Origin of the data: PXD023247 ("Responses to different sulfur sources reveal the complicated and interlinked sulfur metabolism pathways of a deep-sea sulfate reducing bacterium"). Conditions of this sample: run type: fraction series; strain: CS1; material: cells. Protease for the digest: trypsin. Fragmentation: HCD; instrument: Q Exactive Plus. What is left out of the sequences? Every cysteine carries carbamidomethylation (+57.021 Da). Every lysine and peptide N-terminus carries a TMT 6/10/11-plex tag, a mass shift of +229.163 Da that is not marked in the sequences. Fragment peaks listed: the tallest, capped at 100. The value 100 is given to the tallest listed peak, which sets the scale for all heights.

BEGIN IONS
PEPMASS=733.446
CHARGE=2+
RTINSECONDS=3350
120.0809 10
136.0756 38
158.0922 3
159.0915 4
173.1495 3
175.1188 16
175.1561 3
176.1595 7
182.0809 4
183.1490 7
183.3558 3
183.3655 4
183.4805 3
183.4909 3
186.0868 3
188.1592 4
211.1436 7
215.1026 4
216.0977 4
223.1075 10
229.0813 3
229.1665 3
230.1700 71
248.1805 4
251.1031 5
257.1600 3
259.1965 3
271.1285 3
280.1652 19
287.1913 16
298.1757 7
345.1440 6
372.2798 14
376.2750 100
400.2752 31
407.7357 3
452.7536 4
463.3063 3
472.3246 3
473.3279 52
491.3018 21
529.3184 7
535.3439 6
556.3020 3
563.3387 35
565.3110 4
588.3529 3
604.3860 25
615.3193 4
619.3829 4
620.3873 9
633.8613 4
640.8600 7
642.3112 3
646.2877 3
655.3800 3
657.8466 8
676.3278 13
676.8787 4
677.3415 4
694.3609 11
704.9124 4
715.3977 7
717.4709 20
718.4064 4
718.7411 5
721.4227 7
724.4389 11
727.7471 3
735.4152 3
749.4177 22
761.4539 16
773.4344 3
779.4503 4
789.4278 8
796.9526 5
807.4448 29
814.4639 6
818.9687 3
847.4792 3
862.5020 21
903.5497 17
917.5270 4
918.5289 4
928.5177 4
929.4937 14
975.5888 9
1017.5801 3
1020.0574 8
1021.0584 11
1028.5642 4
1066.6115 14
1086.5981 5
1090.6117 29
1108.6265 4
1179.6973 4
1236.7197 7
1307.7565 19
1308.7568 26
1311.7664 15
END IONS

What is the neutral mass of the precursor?
The value is 1464.877 Da, the product of (m/z − 1.00728) and 2.

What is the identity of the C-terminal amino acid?
Lysine, written K.

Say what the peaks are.
y1 +K 376.2750, y2 +D 491.3018, y3 +L 604.3860, y4 +L 717.4709, y5 +W 903.5497, y6 +Y 1066.6115, y7 +L 1179.6973, b1 +G 287.1913, b2 +L 400.2752, b3 +Y 563.3387, b4 +W 749.4177, b5 +L 862.5020, b6 +L 975.5888, b7 +D 1090.6117, a1 259.1965, a2 372.2798, a3 535.3439, a4 721.4227, prec-18^2 724.4389, imm Y 136.0756, imm W 159.0915, intact tag 230.1700

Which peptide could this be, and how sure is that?
GLYWLLDK (almost certain, 99%)

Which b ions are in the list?
b1, b2, b3, b4, b5, b6 and b7.

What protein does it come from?
Na(+)/H(+) antiporter subunit D (E8L03_01100, A0ABX6NBI7), residues 496 to 503; number of other genes with the same peptide: 1.